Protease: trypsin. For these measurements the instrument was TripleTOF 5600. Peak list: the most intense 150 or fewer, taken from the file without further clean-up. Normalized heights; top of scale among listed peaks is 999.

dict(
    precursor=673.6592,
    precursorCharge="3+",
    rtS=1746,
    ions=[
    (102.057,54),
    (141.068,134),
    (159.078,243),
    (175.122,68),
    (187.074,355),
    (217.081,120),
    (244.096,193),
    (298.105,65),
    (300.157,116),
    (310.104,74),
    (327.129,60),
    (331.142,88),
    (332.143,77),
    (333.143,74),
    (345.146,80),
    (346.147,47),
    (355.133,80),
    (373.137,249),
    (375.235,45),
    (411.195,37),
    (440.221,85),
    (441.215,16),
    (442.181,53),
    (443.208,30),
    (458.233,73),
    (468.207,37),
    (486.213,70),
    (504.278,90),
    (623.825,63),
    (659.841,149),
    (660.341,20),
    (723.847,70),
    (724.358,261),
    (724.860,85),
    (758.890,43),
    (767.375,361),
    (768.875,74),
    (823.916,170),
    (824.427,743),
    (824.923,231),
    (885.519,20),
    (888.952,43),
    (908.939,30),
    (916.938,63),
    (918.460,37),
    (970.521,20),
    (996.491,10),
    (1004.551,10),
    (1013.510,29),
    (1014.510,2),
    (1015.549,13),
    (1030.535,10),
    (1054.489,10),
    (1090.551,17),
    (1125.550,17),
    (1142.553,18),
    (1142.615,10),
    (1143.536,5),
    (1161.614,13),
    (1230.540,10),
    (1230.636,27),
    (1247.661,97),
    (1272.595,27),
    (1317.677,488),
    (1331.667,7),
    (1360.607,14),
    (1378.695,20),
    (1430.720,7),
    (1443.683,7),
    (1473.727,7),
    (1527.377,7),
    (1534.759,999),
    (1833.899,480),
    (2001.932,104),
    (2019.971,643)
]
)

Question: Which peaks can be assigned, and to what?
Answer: y1 at 175.12, y3 at 375.24, y4 at 504.28, y10++ at 623.83, y11 at 1317.68, y13++ at 767.38, y14++ at 823.92, y16++ at 916.94, b2 at 187.07, b3 at 244.10, b4 at 373.14, b5 at 486.21, b5-H2O at 468.21, a2 at 159.08, GEI internal at 300.16

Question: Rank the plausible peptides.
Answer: GEGEISEASEEQIRELSR [near certain]

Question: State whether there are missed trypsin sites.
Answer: 1 missed: after R14.